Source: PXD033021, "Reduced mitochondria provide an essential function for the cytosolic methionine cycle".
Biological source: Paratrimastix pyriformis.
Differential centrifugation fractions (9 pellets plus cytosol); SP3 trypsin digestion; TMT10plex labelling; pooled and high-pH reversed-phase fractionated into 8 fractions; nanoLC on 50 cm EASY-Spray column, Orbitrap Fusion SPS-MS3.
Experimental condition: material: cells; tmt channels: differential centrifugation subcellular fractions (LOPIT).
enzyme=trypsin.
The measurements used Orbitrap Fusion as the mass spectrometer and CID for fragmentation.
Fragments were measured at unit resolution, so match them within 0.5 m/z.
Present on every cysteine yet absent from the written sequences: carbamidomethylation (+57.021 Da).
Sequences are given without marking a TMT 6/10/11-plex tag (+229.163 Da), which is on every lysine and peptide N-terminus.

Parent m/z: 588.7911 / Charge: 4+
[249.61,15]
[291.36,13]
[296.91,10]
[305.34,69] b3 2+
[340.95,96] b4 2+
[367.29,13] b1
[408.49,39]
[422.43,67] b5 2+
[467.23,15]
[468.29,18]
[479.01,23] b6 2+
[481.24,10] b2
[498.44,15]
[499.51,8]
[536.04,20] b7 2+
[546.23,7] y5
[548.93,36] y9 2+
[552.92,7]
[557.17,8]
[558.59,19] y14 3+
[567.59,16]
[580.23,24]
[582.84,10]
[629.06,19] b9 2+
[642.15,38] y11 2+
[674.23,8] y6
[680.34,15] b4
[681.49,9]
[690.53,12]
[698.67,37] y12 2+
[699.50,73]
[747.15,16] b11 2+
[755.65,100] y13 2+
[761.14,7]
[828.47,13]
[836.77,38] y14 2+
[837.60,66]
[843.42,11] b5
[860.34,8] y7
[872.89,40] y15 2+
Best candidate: HNQAYLNGEVHWQAGENR [very high]
Modifications: only the fixed ones
Chemical formula: C99[13C]4H151N32[15N]O31
Monoisotopic mass: 2351.1358 Da
Protein match: Cathepsin B (PAPYR_4851, A0ABQ8UJB0)
Position in protein: 23-40
Taxon: Paratrimastix pyriformis
Neutral mass: 2351.135 Da
Order not fixed by the main ion series: G8-E9, V10-H11, A14-R18